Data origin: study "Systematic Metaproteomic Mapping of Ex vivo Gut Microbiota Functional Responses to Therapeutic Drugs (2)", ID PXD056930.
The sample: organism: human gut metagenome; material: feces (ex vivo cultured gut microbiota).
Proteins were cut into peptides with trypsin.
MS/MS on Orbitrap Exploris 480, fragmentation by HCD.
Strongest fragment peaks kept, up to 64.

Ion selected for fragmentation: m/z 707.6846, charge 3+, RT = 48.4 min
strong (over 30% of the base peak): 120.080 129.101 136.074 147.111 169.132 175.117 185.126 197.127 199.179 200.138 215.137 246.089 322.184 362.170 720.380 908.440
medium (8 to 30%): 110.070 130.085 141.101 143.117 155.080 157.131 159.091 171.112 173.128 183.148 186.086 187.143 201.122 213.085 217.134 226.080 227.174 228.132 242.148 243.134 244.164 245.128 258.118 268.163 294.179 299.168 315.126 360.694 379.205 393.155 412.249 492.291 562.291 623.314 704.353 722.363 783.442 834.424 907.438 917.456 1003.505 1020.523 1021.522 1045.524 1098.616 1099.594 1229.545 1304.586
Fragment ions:
* 120.080 = imm. F
* 136.074 = imm. Y
* 175.117 = y(1)
* 186.086 = internal-GGA
* 199.179 = a(2)
* 227.174 = b(2)
* 228.132 = internal-IGG
* 242.148 = internal-GAL
* 299.168 = internal-IGGA
* 322.184 = y(2)
* 360.694 = y(6)^2
* 379.205 = y(3)
* 412.249 = b(5)
* 492.291 = y(4)
* 720.380 = y(6)
* 834.424 = y(7)
* 1304.586 = y(11)
Top hit: LIGGALYEPDEENPMLGFR [very strong]
Modified residues: none
Elemental formula: C95H145N23O30S
Monoisotopic mass: 2120.0248 Da
Mass error: +3.4 ppm
Intensity explained: 34%
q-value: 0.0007
Stretches of unproven order: G3-A5, L6-E8, P9-E12, P14-M15